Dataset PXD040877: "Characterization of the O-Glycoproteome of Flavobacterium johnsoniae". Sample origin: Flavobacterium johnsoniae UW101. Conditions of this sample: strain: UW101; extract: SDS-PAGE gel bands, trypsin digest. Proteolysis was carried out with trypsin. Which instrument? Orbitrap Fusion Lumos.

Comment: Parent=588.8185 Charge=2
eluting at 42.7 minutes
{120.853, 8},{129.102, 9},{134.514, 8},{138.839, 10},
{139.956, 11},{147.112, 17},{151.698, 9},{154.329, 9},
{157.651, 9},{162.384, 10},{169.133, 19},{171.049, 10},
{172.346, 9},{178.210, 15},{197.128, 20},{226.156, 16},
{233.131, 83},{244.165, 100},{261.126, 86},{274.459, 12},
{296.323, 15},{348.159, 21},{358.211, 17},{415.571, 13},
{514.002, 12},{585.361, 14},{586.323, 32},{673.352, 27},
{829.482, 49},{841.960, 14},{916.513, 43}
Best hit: M[+15.9949]LSPFLLDPK
Confidence: 0.99
Elemental formula: C55H89N11O15S
Explained intensity: 70%
Cleavages seen: 5 of 9
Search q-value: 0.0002
Protein's organism: Flavobacterium johnsoniae
Observed mass: 1175.622 Da
Order taken from the database: M1-L2, P4-F5, L6-D8
Matched peaks:
y1: 147.112
y2: 244.165
y5: 585.361
y7: 829.482
y8: 916.513
b2: 261.126
b3: 348.159
y1-H2O: 129.102
y2-H2O: 226.156
b2-CH4SO: 197.128
a2: 233.131
internal PFL: 358.211
internal PFLLD: 586.323